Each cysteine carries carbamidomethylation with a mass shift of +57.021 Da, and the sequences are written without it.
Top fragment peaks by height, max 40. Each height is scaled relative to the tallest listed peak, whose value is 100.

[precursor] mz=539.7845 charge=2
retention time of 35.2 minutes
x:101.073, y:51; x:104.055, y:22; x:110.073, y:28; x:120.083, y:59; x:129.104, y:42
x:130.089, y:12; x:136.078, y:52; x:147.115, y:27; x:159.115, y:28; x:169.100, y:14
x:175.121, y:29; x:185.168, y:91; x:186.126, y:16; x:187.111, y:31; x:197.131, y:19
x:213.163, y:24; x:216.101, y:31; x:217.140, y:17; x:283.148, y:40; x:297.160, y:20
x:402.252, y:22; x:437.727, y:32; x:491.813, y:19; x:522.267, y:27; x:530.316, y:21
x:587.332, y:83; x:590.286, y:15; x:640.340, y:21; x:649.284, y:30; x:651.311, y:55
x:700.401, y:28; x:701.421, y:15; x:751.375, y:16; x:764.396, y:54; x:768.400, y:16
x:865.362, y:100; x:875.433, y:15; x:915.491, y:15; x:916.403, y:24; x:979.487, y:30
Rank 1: VSQIEDM(+15.99)LK - firm
Modified residues: oxidation on M7
Elemental formula: C45H79N11O17S
Monoisotopic mass: 1077.5376 Da
Error: +15.6 ppm
Explained intensity: 39%
Bond coverage: 6 of 8
Protein: Aminotransferase (CKN69_07995, A0A7Z8G448)
Protein positions: 27-35
Organism: Carnobacterium divergens
Measured neutral mass: 1077.554 Da
Stretches of unproven order: D6-L8
Assignments:
101.07	imm(Q)
104.06	imm(M)
129.10	y1-H2O
130.09	y1-NH3
147.12	y1
159.12	a2
169.10	b2-H2O
187.11	b2
297.16	b3-H2O
437.73	y7-H2O++
522.27	y4
651.31	y5
700.40	y6-CH4SO
764.40	y6
875.43	y7-NH3
915.49	y8-CH4SO
979.49	y8

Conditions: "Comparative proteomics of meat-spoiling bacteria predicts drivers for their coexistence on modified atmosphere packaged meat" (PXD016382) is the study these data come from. Experimental condition: material: bacterial cells; medium: meat simulation medium; time: exponential growth phase. Proteins were subjected to digestion with trypsin. Fragmentation by HCD; spectra measured on Q Exactive HF-X.